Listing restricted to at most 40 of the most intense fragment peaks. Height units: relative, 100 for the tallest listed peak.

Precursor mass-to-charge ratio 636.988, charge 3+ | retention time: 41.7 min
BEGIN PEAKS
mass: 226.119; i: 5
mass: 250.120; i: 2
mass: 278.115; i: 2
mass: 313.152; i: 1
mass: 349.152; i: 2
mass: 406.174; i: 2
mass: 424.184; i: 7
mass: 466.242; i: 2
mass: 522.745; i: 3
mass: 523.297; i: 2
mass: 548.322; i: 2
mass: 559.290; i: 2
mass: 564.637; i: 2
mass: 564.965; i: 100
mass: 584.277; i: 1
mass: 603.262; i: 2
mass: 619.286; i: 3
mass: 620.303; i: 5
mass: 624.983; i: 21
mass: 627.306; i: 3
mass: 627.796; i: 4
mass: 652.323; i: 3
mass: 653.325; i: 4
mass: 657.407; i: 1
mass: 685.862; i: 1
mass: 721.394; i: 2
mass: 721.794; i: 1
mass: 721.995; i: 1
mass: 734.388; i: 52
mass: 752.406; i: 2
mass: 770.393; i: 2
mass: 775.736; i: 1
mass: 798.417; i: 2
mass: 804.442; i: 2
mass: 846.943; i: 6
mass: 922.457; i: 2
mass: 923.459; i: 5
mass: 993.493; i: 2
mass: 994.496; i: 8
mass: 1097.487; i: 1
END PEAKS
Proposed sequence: ESPQPVPTLN(+0.98)DQMARPK
Est. probability: 40%
Not ruled out: ESPQPVPTLNDQ(+0.98)MARPK [10%]
Peaks accounted for, assuming the first:
BEGIN PEAKS
mass: 226.119; i: 5; assignment: ?
mass: 250.120; i: 2; assignment: ?
mass: 278.115; i: 2; assignment: ?
mass: 313.152; i: 1; assignment: internal-SPQ
mass: 349.152; i: 2; assignment: ?
mass: 406.174; i: 2; assignment: ?
mass: 424.184; i: 7; assignment: b4-H2O
mass: 466.242; i: 2; assignment: ?
mass: 522.745; i: 3; assignment: ?
mass: 523.297; i: 2; assignment: ?
mass: 548.322; i: 2; assignment: ?
mass: 559.290; i: 2; assignment: ?
mass: 564.637; i: 2; assignment: ?
mass: 564.965; i: 100; assignment: y15^3
mass: 584.277; i: 1; assignment: ?
mass: 603.262; i: 2; assignment: ?
mass: 619.286; i: 3; assignment: ?
mass: 620.303; i: 5; assignment: b6-H2O
mass: 624.983; i: 21; assignment: ?
mass: 627.306; i: 3; assignment: ?
mass: 627.796; i: 4; assignment: ?
mass: 652.323; i: 3; assignment: ?
mass: 653.325; i: 4; assignment: ?
mass: 657.407; i: 1; assignment: ?
mass: 685.862; i: 1; assignment: y12^2
mass: 721.394; i: 2; assignment: ?
mass: 721.794; i: 1; assignment: ?
mass: 721.995; i: 1; assignment: ?
mass: 734.388; i: 52; assignment: y13^2
mass: 752.406; i: 2; assignment: ?
mass: 770.393; i: 2; assignment: ?
mass: 775.736; i: 1; assignment: ?
mass: 798.417; i: 2; assignment: y14^2
mass: 804.442; i: 2; assignment: ?
mass: 846.943; i: 6; assignment: y15^2
mass: 922.457; i: 2; assignment: ?
mass: 923.459; i: 5; assignment: ?
mass: 993.493; i: 2; assignment: ?
mass: 994.496; i: 8; assignment: ?
mass: 1097.487; i: 1; assignment: ?
END PEAKS

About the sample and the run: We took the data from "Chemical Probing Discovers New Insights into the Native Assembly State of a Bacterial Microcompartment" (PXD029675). The sample was taken from Salmonella enterica subsp. enterica serovar Typhimurium str. LT2. Sample conditions: strain: LT2; treatment: DSSO cross-linker. The protease used was trypsin. The fragmentation method was CID, and the measurements were made on Orbitrap Fusion Lumos.